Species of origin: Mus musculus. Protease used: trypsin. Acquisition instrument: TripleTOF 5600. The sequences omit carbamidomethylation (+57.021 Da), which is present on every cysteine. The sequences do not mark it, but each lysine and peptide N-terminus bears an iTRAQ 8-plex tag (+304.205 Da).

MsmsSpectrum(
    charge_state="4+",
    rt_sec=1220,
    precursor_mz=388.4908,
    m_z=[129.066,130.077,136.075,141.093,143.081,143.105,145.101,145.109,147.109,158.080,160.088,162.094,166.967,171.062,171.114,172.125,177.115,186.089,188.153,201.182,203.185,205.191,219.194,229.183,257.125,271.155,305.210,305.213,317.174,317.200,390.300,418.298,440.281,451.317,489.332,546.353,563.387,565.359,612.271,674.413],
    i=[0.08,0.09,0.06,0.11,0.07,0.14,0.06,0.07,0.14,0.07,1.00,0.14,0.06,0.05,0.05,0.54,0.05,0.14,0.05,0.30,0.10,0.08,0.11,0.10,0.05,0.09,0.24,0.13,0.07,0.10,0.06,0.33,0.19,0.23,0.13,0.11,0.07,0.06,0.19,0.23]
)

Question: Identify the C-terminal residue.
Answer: K, lysine.

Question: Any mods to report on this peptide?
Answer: Modifications to report: none.

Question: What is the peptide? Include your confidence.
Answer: IAGQVAAANK
Confidence in the match: 99%

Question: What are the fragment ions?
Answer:
451.317,y1 +K
565.359,y2 +N
418.298,b1 +I
489.332,b2 +A
546.353,b3 +G
674.413,b4 +Q
390.300,a1
305.210,intact tag

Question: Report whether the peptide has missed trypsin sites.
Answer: The peptide contains none.

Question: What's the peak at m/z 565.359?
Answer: You are looking at y2 at m/z 565.359, which corresponds to the last 2 residues (NK), charge 1+.

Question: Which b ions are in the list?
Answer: b1, b2, b3 and b4.